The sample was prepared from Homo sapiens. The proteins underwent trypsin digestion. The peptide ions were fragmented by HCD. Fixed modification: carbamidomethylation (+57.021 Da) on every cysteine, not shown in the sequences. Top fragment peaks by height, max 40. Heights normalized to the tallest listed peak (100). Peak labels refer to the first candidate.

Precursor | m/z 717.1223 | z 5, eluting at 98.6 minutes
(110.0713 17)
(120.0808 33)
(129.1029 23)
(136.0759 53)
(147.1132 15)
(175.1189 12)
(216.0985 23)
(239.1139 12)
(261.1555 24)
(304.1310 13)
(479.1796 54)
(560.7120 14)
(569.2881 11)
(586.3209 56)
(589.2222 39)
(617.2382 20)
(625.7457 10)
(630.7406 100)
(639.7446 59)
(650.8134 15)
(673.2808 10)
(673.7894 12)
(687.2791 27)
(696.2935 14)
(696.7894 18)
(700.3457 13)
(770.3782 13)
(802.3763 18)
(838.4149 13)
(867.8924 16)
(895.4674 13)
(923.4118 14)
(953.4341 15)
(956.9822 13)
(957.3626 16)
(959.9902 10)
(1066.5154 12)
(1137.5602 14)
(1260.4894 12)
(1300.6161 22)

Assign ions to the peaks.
{"imm(H)": 110.0713, "imm(F)": 120.0808, "y1-H2O": 129.1029, "imm(Y)": 136.0759, "y1": 147.1132, "SQ internal": 216.0985, "y2": 261.1555, "GM[Oxidation]V internal": 304.1310, "b8^2": 479.1796, "b9^2": 560.7120, "y10^2": 569.2881, "y5": 586.3209, "b10^2": 589.2222, "b11-H2O^2": 630.7406, "b11^2": 639.7446, "y11^2": 650.8134, "b12-H2O^2": 687.2791, "b12^2": 696.2935, "b12^2 M+1": 696.7894, "y12^2": 700.3457, "y14-CH4SO^2": 770.3782, "y14^2": 802.3763, "y7": 838.4149, "y15^2": 867.8924, "y16-NH3^2": 923.4118, "y8": 953.4341, "b8": 957.3626, "y9": 1066.5154, "y10": 1137.5602, "b11-H2O": 1260.4894, "y11": 1300.6161}

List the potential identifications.
HM[Oxidation]HFDGTDYGTLLSQQMGM[Oxidation]VYALDHDPVENK
Confidence: very likely
Not ruled out: HM[Oxidation]HFDGTDYGTLLSQQM[Oxidation]GMVYALDHDPVENK - long shot
The peaks do not settle the modification site.

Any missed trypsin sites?
Missed cleavages: none.

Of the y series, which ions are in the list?
y1, y2, y5, y7, y8, y9, y10, y11, y12, y14 and y15.

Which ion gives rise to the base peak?
m/z 630.7406, ion b11-H2O^2, the first 11 residues (HMHFDGTDYGT), charge 2+ after loss of water.

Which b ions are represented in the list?
b8, b9, b10, b11 and b12.